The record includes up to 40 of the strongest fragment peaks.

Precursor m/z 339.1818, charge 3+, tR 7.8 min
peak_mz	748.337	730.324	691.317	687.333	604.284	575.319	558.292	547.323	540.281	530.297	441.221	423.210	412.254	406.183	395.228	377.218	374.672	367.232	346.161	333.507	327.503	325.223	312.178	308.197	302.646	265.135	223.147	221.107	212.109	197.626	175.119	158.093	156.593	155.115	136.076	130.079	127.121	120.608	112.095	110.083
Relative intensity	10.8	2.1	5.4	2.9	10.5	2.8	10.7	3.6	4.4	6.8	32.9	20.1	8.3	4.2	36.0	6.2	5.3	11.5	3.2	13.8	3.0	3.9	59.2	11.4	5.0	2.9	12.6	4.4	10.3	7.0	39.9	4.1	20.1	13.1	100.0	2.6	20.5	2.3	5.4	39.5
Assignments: 175.119 is y1 +R; 312.178 is y2 +H; 156.593 is y2++; 441.221 is y3 +E; 604.284 is y4 +Y; 302.646 is y4++; 691.317 is y5 +S; 346.161 is y5++; 748.337 is y6 +G; 374.672 is y6++; 325.223 is b3 +[Delta:H(2)C(2)]-KLG; 412.254 is b4 +S; 575.319 is b5 +Y; 158.093 is y1-NH3; 423.210 is y3-H2O; 212.109 is y3-H2O++; 730.324 is y6-H2O; 308.197 is b3-NH3; 395.228 is b4-NH3; 197.626 is b4-H2O++; 558.292 is b5-NH3; 687.333 is b6-NH3; 127.121 is a1; 547.323 is a5; 333.507 is precursor-NH3+++; 136.076 is Imm-Y
Proposed sequence: [Delta:H(2)C(2)]-KLGSYEHR - 90%
PTMs: an acetaldehyde adduct on the N-terminus
Theoretical neutral mass: 1014.5247 Da
Error: -1.1 ppm
Intensity explained: 79%
Order not shown by the fragments: K1-L2

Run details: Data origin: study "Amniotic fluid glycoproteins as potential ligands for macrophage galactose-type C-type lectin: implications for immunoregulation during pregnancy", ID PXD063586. The sample was prepared from Homo sapiens. Lectin (MGL, WFL, VVL) pull-down from amniotic fluid; TCEP reduction, MMTS alkylation, trypsin digestion; Evosep One with PepSep C18 column (44 or 88 min gradient); Orbitrap Exploris 480, positive mode, DDA top 40, HCD. The sample: material: amniotic fluid. Digestion was done with trypsin. Data acquired on Orbitrap Exploris 480.